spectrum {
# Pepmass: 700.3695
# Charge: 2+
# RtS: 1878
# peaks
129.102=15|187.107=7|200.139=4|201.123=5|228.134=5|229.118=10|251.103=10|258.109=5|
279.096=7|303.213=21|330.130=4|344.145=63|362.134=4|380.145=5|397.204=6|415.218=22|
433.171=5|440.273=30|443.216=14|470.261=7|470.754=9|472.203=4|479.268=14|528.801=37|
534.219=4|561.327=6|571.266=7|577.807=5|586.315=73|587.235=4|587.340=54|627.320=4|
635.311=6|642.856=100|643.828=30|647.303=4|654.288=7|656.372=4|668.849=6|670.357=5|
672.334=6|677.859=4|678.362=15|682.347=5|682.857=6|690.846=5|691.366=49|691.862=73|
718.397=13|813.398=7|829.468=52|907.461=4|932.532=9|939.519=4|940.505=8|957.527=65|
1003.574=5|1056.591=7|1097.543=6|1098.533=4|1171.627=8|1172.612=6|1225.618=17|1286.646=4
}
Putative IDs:
  LDDVQEIFHKR 0.99
PTMs: none
Molecular formula: C62H98N18O19
Monoisotopic mass: 1398.7256 Da
Explained intensity: 71%
Bond coverage: 9 of 10
Order not fixed by the main ion series: E6-I7
Peak identities: 586.32 y9^2, 691.86 precursor-NH3^2, 957.53 y7, 344.15 b3, 587.34 y4, 829.47 y6, 691.37 precursor-H2O^2, 528.80 y8^2, 643.83 y10^2, 440.27 y3, 415.22 a4, 303.21 y2, 1225.62 b10, 479.27 y7^2, 443.22 b4, 229.12 b2, 470.75 y7-NH3^2, 940.51 y7-NH3, 1171.63 y9, 1056.59 y8, 813.40 b7, 571.27 b5, 470.26 y7-H2O^2, 635.31 y10-NH3^2, 201.12 a2, 228.13 internal VQ, 258.11 internal QE, 577.81 y9-NH3^2, 200.14 internal VQ-CO, 472.20 internal DVQE, 1286.65 y10, 939.52 y7-H2O, 330.13 internal DDV

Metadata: Recorded for this sample: run type: standard. The fragments were produced by HCD. The peptides are synthetic standards.